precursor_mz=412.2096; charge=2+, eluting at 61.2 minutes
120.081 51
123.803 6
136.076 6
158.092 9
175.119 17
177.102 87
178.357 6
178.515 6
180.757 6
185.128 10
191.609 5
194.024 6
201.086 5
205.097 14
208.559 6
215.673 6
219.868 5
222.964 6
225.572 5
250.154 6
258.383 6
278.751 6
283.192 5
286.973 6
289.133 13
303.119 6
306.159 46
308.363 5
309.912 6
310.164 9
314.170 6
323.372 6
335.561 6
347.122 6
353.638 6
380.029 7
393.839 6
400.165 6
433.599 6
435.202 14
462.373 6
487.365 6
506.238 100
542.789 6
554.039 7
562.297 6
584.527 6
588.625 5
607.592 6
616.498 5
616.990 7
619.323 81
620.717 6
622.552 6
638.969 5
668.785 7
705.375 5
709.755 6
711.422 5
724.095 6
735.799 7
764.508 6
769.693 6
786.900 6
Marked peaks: y(1) = 175.12; y(2) = 306.16; y(3) = 435.20; y(4) = 506.24; y(5) = 619.32; y(5)^2 = 310.16; b(2) = 205.10; y(1)-17 = 158.09; y(2)-17 = 289.13; a(2) = 177.10; IA internal = 185.13; AE internal = 201.09; IAE internal = 314.17; Imm-F = 120.08
Likeliest peptide: GFIAEMR, probability 0.99
Modified residues: none
Molecular formula: C36H58N10O10S
Theoretical neutral mass: 822.4058 Da
Precursor error: -1.4 ppm
Share of listed intensity explained: 61%
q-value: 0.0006
Organism: Chlamydomonas reinhardtii
Observed mass: 822.405 Da

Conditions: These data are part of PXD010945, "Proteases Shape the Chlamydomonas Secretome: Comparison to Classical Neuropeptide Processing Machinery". Derived from Chlamydomonas reinhardtii. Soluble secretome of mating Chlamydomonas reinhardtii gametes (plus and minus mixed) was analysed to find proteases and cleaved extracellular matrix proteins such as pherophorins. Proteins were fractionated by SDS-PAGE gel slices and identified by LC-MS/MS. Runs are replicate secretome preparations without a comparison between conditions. Sample conditions: material: soluble secretome of mating gametes; extract: SDS-PAGE gel slice, tryptic digest. Digest: trypsin. The peptides were measured on Orbitrap Fusion.